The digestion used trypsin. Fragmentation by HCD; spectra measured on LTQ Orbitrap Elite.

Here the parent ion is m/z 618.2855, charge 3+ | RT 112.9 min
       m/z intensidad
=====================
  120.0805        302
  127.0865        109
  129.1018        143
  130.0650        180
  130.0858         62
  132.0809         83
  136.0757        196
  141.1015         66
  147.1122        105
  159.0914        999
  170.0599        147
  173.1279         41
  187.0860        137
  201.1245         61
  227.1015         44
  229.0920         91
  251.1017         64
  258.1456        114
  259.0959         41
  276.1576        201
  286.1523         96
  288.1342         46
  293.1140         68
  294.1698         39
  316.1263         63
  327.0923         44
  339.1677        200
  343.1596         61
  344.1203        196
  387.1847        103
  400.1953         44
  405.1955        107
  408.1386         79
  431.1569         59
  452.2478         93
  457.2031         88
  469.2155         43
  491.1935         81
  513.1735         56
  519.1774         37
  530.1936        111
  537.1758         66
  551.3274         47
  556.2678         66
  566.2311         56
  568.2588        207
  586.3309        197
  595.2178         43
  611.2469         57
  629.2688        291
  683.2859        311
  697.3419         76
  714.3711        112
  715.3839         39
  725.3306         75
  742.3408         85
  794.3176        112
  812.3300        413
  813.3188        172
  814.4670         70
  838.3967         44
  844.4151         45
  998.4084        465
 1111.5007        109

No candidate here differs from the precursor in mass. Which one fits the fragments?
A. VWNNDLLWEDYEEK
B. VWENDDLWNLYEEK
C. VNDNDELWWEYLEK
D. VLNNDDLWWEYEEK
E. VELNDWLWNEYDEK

A
The counts of b and y ions that match are 12 for A, 5 for B, 2 for C, 5 for D and 3 for E.

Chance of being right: 0.98
Explained peaks: 129.1018: y1-H2O; 130.0858: y1-NH3; 136.0757: Y immonium; 147.1122: y1; 159.0914: W immonium; 229.0920: NN internal; 258.1456: y2-H2O; 276.1576: y2; 286.1523: b2; 288.1342: WE-CO internal; 293.1140: YE internal; 316.1263: WE internal; 343.1596: NDL internal; 344.1203: NND internal; 387.1847: y3-H2O; 400.1953: b3; 405.1955: y3; 408.1386: EDY internal; 431.1569: WED internal; 457.2031: NNDL internal; 491.1935: y7-NH3++; 530.1936: WNND internal; 568.2588: y4; 611.2469: b5-H2O; 629.2688: b5; 683.2859: y5; 725.3306: b6-NH3; 742.3408: b6; 794.3176: y6-H2O; 812.3300: y6; 838.3967: b7-NH3; 998.4084: y7; 1111.5007: y8